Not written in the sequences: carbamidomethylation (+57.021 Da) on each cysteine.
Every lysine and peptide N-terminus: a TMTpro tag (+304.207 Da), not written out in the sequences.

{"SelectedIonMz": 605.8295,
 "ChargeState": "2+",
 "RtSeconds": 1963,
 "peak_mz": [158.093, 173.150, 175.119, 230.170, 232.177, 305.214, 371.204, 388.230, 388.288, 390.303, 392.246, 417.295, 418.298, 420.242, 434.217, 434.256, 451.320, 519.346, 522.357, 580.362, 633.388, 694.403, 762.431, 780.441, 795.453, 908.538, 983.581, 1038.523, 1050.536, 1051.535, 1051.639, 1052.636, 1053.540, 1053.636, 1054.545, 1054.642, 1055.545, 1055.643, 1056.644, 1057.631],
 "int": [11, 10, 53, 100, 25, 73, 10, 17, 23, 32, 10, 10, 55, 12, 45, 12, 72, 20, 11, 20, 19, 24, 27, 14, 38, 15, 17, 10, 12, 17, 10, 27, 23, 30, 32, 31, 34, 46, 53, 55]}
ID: FNAGENVR
Conf.: 0.80
Not ruled out: LM[+15.9949]EENVR (confidence 0.10)
More than one sequence is compatible with the scan.
Precursor neutral mass: 1209.644 Da
Identified fragments (top candidate):
mz,ion
158.093,y1-NH3
175.119,y1
305.214,intact tag
371.204,y3-NH3
388.230,y3

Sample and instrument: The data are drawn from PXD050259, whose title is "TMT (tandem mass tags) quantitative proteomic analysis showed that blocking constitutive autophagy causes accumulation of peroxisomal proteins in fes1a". In terms of species, the sample is from Arabidopsis thaliana. Conditions of this sample: material: seedlings; medium: MS solid medium. Digestion of the proteins employed trypsin. Instrument and fragmentation method: Q Exactive HF, HCD.